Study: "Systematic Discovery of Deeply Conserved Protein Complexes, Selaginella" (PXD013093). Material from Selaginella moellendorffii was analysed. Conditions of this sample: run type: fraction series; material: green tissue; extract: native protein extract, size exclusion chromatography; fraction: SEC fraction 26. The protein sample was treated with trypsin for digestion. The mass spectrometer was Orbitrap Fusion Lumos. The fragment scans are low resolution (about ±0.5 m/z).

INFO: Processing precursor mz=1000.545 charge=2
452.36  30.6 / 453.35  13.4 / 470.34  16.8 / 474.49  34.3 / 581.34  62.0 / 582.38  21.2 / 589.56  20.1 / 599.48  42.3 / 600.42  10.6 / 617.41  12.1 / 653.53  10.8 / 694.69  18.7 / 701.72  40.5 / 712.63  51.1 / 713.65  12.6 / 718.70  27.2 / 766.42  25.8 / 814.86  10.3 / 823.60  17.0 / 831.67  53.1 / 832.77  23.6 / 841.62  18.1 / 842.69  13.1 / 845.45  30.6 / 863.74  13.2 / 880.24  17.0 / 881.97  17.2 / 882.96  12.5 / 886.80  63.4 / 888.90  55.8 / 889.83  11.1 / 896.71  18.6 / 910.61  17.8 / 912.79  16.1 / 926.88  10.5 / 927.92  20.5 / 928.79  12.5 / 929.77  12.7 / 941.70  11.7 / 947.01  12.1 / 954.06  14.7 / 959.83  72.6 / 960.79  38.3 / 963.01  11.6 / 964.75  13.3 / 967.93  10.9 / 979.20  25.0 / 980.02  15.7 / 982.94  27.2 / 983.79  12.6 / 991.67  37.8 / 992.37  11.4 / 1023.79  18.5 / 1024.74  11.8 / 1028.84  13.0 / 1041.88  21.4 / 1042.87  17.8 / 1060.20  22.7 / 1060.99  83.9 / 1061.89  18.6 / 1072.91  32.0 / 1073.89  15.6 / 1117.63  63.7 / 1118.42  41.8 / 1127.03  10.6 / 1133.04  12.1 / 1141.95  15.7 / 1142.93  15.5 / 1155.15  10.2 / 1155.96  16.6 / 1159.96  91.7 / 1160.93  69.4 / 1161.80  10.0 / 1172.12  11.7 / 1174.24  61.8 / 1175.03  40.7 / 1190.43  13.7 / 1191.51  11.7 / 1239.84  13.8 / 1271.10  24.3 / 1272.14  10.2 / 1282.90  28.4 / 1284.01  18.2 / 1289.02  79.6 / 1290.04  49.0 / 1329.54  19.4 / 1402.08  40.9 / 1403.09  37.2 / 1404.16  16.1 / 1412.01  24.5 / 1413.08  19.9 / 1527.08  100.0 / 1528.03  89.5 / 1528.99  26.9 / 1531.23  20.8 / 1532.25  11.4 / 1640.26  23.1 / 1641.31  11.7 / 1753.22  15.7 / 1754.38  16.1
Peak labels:
474.49	y4
589.56	y5
718.70	y6
831.67	y7
959.83	y8
1072.91	y9
1159.96	y10
1289.02	y11
1402.08	y12
701.72	y12++
1531.23	y13
766.42	y13++
845.45	y15++
888.90	y16++
470.34	b5
599.48	b6
712.63	b7
841.62	b8
1041.88	b10
1282.90	b12
1412.01	b13
1527.08	b14
1753.22	b16
1141.95	y10-H2O
452.36	b5-H2O
823.60	b8-H2O
910.61	b9-H2O
1023.79	b10-H2O
991.67	parent-H2O++
600.42	b6 M+1
713.65	b7 M+1
832.77	y7 M+1
960.79	y8 M+1
1042.87	b10 M+1
1073.89	y9 M+1
1160.93	y10 M+1
1284.01	b12 M+1
1290.04	y11 M+1
1403.09	y12 M+1
1413.08	b13 M+1
1528.03	b14 M+1
1532.25	y13 M+1
1754.38	b16 M+1
Call: (-17.03)-QISGTELESLKLEDIITK
Match confidence: 99%
Next best: none
Modifications: cyclisation to pyroglutamate on the N-terminus; Calculated monoisotopic mass: 1999.0725 Da; Matched intensity: 56%; Bonds covered: 13 of 17; Observed mass: 1999.075 Da; Order taken from the database: Q1-I2, G4-T5, T17-K18